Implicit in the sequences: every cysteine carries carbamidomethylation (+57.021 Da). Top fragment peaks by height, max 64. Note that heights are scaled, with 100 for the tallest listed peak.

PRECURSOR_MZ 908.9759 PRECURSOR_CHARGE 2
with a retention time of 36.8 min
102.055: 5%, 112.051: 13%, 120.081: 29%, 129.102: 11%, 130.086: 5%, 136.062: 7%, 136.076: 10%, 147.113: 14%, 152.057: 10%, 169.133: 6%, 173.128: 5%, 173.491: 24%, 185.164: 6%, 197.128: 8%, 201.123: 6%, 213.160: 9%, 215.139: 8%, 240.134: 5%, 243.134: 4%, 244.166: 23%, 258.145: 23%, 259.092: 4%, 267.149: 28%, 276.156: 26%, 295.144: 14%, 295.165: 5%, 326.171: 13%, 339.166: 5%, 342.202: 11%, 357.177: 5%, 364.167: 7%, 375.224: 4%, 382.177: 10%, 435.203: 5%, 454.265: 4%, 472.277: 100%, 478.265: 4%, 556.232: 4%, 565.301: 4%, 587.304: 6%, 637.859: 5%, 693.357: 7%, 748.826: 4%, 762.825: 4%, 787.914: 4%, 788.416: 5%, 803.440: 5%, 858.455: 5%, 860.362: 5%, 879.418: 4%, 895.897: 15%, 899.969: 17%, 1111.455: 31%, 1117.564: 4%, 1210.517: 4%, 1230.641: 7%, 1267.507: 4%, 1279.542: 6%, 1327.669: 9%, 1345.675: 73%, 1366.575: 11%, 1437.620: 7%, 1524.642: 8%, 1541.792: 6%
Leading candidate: ELNADLFRGTLDPVEK, 99%
Mods: none
Elemental formula: C80H129N21O27
Calculated mass: 1815.9367 Da
Precursor mass error: +0.3 ppm
Bond coverage: 10 of 15
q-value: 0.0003
From protein: Heat shock cognate 71 kDa protein (HSPA8, P11142)
Protein's organism: Homo sapiens
Neutral mass: 1815.937 Da
Fragment matches: 472.277 y4; 1345.675 b12; 120.081 imm. F; 276.156 y2; 258.145 y2-H2O; 899.969 parent-H2O(2+); 147.113 y1; 326.171 LDP internal; 129.102 y1-H2O; 1327.669 b12-H2O; 197.128 PV internal; 215.139 a2; 1230.641 b11; 169.133 PV-CO internal; 1541.792 b14; 587.304 y5; 130.086 y1-NH3; 357.177 b3; 858.455 y8; 102.055 a1; 788.416 y14(2+) iso1; 339.166 b3-H2O; 637.859 y11(2+); 787.914 y14(2+); 243.134 b2; 1117.564 b10; 375.224 y3; 454.265 y4-H2O

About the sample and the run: The origin of the sample is Homo sapiens. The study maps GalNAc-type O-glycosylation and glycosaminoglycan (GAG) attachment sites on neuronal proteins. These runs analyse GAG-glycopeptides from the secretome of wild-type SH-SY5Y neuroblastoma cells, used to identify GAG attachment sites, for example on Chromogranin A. Recorded for this sample: strain: SH-SY5Y; material: conditioned culture medium (secretome); genotype: wild type; medium: serum-free RPMI. Enzyme: trypsin. Instrument: Orbitrap Fusion; fragmentation: HCD.